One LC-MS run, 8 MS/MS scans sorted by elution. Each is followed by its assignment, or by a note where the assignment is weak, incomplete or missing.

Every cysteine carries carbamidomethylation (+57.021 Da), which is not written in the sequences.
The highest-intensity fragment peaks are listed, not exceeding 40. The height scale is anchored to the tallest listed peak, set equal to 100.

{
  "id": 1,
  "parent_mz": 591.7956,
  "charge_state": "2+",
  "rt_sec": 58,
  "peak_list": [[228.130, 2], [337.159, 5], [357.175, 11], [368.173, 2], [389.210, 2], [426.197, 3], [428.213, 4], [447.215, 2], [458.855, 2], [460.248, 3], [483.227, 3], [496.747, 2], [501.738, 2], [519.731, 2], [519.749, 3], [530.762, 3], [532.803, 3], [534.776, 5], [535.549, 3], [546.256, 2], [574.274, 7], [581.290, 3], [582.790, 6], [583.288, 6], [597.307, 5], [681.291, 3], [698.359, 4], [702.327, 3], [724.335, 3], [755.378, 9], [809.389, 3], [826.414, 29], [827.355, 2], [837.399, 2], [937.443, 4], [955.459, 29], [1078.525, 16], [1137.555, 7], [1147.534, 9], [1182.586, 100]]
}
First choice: no confident match

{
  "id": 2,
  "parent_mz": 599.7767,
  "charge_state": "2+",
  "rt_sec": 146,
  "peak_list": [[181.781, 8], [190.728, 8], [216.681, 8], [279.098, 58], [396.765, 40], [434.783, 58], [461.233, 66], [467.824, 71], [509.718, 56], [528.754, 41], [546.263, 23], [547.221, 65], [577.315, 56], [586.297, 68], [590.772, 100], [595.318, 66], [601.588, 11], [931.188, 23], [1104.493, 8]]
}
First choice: not identified

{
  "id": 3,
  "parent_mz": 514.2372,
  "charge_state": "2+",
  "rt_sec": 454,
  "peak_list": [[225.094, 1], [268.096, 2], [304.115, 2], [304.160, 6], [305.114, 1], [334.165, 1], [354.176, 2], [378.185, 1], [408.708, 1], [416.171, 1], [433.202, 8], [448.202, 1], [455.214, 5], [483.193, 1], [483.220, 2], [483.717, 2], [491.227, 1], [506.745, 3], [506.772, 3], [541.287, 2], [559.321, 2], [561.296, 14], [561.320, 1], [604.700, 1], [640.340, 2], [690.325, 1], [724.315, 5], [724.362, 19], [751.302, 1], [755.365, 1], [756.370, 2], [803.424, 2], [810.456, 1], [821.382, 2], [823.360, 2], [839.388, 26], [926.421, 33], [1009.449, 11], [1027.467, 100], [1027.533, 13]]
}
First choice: unassigned

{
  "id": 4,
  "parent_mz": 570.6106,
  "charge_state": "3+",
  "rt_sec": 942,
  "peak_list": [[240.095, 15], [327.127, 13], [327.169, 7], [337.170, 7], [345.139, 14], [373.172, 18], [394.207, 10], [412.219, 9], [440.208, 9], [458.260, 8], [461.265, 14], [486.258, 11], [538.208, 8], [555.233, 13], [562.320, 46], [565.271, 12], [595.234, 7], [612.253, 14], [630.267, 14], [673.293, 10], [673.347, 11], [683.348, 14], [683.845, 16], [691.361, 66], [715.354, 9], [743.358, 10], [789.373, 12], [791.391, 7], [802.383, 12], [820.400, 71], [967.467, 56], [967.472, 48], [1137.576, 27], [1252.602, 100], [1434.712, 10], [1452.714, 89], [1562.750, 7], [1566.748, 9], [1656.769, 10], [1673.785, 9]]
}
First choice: unassigned

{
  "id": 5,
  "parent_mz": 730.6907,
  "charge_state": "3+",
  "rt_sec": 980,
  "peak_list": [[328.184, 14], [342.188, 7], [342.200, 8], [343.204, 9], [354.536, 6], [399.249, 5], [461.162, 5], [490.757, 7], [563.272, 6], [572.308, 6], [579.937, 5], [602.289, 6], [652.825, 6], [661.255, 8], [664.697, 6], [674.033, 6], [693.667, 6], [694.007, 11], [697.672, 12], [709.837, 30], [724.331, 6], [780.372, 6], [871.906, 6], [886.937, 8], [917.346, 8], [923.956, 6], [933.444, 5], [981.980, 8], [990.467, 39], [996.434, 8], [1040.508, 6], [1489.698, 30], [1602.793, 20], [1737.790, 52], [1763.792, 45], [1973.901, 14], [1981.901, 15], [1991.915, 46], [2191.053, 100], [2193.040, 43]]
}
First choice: unknown

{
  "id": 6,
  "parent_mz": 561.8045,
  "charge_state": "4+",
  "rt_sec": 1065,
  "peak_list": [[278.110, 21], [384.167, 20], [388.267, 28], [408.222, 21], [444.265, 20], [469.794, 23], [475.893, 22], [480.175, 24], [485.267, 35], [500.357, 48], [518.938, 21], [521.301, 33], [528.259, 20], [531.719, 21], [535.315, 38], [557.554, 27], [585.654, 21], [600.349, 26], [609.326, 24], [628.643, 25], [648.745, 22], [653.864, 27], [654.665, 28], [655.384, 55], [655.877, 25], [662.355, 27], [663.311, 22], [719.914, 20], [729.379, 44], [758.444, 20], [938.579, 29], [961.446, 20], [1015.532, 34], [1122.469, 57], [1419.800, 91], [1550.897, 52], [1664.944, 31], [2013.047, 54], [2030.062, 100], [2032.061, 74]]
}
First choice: no peptide assigned

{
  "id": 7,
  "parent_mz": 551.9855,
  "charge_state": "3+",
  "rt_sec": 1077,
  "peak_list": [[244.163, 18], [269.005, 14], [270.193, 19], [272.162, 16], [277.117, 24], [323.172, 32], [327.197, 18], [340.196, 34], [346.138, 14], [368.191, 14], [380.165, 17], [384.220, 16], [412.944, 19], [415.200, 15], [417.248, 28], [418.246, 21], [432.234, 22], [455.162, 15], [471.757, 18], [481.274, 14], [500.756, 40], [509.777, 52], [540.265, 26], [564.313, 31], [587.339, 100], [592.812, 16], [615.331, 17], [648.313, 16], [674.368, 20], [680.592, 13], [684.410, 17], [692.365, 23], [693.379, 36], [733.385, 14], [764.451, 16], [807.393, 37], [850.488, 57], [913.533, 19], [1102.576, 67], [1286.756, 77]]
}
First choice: no confident match

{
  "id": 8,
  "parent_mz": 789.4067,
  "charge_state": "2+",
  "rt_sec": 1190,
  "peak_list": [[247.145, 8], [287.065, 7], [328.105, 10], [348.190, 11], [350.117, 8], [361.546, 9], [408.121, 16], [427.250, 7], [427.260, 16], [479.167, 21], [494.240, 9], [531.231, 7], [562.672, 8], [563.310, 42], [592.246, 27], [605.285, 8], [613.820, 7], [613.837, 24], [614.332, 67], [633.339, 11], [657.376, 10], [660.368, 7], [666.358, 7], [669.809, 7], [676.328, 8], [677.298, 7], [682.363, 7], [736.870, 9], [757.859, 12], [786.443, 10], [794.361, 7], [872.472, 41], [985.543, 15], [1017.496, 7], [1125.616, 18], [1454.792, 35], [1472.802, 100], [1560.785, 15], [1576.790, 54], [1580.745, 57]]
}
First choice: unassigned

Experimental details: The sample analysed here came from Saccharomyces cerevisiae. The peptides come from proteins digested with trypsin. The mass spectrometer was timsTOF Pro.